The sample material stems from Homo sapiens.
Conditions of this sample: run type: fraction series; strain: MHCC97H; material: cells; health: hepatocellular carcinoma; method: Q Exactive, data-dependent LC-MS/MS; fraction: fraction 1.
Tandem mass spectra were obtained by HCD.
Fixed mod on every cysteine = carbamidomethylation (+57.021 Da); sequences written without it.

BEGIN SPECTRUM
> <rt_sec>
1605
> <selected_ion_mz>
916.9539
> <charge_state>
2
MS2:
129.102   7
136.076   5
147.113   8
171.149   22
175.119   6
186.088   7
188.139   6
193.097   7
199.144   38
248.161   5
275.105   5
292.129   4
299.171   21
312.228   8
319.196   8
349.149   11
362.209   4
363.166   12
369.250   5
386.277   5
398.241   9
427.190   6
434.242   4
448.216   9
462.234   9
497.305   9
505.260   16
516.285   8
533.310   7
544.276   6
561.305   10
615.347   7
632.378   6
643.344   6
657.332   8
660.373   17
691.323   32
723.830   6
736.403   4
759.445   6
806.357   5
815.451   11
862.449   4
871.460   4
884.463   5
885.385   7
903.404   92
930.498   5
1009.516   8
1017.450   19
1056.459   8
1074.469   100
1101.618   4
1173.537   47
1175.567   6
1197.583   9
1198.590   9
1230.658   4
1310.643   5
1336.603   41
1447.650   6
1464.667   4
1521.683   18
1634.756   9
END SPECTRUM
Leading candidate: VVLGQYVGNPDGEGEATK
Reliability: secure
Elemental formula: C79H125N21O29; Calculated mass: 1831.8952 Da; Precursor error: -1.1 ppm; Share of listed intensity explained: 79%; Cleavages seen: 14 of 17; Protein match: Glucose-6-phosphate 1-dehydrogenase (G6PD, P11413); Residues: 303-320; Protein's organism: Homo sapiens; Residues the ladder does not order: G12-E13, G14-E15
Fragment ions:
- 129.102: y1-H2O
- 136.076: immonium Y
- 147.113: y1
- 171.149: a2
- 186.088: int GQ
- 199.144: b2
- 248.161: y2
- 292.129: int QY
- 299.171: int LGQ
- 312.228: b3
- 319.196: y3
- 349.149: int GQY
- 369.250: b4
- 398.241: int VLGQ
- 448.216: int GQYV
- 462.234: int LGQY
- 497.305: b5
- 505.260: y5
- 632.378: a6
- 643.344: b6-NH3
- 660.373: b6
- 691.323: y7
- 723.830: y14-H2O^2
- 759.445: b7
- 806.357: y8
- 885.385: y9-H2O
- 903.404: y9
- 930.498: b9
- 1017.450: y10
- 1056.459: y11-H2O
- 1074.469: y11
- 1173.537: y12
- 1310.643: b13-H2O
- 1336.603: y13
- 1447.650: y14-NH3
- 1464.667: y14
- 1521.683: y15
- 1634.756: y16